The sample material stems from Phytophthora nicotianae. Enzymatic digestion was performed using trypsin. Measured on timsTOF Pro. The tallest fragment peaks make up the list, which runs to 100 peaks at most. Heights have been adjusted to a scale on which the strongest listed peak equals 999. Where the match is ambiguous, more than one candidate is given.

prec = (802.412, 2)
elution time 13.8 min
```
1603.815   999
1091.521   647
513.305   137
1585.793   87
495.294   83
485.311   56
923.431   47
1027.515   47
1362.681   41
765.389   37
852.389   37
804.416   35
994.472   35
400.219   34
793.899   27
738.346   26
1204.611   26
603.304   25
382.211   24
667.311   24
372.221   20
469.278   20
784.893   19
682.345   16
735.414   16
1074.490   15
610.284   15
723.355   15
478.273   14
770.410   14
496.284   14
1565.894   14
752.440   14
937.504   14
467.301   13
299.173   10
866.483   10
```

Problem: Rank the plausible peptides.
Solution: LQGTIPAANAGAAM[+15.9949]SSK
ID confidence: near certain

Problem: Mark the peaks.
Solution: [(299.173, "b3"), (382.211, "b4-H2O"), (400.219, "b4"), (485.311, "a5"), (495.294, "b5-H2O"), (496.284, "b5-NH3"), (513.305, "b5"), (610.284, "y6"), (667.311, "y7"), (735.414, "b8-NH3"), (738.346, "y8"), (752.440, "b8"), (770.410, "parent-CH4SO++"), (793.899, "parent-NH3++"), (852.389, "y9"), (866.483, "b9"), (923.431, "y10"), (937.504, "b10"), (994.472, "y11"), (1074.490, "y12-NH3"), (1091.521, "y12"), (1204.611, "y13"), (1362.681, "y15"), (1603.815, "parent")]

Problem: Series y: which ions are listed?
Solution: y6, y7, y8, y9, y10, y11, y12, y13 and y15.

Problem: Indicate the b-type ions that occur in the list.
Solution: b3, b4, b5, b8, b9 and b10.

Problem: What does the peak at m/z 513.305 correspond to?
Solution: That's b5 at m/z 513.305, in other words the first 5 residues (LQGTI), charge 1+.

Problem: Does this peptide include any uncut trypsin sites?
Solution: Zero missed sites.